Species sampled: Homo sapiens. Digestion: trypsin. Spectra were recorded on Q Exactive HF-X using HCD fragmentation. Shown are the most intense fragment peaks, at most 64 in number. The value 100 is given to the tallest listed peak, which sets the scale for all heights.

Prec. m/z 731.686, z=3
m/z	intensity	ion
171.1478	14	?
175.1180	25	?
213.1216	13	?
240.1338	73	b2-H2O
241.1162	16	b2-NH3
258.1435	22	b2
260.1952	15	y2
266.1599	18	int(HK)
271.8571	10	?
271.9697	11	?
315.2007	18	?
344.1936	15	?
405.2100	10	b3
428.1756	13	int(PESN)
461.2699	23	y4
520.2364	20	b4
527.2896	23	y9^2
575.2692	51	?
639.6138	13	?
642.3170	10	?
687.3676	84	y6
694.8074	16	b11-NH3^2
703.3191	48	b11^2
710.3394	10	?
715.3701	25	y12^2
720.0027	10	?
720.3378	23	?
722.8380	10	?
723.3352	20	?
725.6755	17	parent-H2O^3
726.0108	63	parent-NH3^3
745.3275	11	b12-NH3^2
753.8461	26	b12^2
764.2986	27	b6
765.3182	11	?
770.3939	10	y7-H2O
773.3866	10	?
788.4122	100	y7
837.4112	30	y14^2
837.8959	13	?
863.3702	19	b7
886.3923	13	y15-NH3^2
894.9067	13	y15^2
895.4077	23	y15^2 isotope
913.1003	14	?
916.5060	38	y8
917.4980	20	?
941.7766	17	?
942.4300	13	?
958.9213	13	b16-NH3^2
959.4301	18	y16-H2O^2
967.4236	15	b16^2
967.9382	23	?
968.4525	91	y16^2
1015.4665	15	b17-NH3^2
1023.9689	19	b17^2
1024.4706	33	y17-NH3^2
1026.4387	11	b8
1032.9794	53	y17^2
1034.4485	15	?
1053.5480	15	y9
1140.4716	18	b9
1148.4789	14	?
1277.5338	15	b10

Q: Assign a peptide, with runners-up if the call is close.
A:
1. KEFDEDVYNHKTPESNIK: almost certain

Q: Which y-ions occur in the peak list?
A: y2, y4, y6, y7, y8, y9, y12, y14, y15, y16 and y17.

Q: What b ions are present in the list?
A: b2, b3, b4, b6, b7, b8, b9, b10, b11, b12, b16 and b17.

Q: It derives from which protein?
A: Elongator complex protein 4 (ELP4, Q96EB1), residues 140 to 157.